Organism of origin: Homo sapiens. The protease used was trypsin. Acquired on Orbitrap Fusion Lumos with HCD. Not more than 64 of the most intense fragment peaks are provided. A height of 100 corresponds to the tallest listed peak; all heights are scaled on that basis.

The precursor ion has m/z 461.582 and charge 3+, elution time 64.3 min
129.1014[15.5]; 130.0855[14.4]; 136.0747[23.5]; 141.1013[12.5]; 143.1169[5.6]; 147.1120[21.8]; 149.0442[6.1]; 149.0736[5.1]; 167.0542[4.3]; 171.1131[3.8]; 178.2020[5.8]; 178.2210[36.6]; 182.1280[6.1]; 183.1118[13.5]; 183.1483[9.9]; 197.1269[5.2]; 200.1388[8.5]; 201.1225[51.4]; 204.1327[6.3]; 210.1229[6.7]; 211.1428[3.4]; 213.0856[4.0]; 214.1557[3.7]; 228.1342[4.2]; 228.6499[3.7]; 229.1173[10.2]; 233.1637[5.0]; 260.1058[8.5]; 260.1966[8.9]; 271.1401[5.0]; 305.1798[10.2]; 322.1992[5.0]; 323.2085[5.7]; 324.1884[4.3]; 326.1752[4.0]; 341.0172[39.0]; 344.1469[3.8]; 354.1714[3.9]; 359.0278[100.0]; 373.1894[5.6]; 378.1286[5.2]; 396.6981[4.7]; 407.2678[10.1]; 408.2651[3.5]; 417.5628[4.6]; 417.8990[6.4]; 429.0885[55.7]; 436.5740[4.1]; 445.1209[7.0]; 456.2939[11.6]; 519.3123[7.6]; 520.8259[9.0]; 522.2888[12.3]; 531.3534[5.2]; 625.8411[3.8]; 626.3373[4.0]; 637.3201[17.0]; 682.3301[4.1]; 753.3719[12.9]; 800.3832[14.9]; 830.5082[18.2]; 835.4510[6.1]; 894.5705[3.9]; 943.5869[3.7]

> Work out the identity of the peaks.
y1 +K (147.1120) | y2 +L (260.1966) | y3 +F (407.2678) | y3++ (204.1327) | y4 +D (522.2888) | y5 +D (637.3201) | y6 +Y (800.3832) | b2 +QV (228.1342) | y1-H2O (129.1014) | y1-NH3 (130.0855) | b2-H2O (210.1229) | b3-H2O (323.2085) | b3-NH3 (324.1884) | a2 (200.1388) | DDF internal (378.1286) | imm. Y (136.0747)

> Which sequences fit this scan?
QVLK[+114.0429]YDDFLK 99%

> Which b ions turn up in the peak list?
b2.

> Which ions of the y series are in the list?
y1, y2, y3, y4, y5 and y6.

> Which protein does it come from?
Rho GTPase-activating protein 1 (ARHGAP1, Q07960), residues 209 to 218.

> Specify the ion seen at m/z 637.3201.
The identity of the m/z 637.3201 peak is y5: the last 5 residues (DDFLK), charge 1+.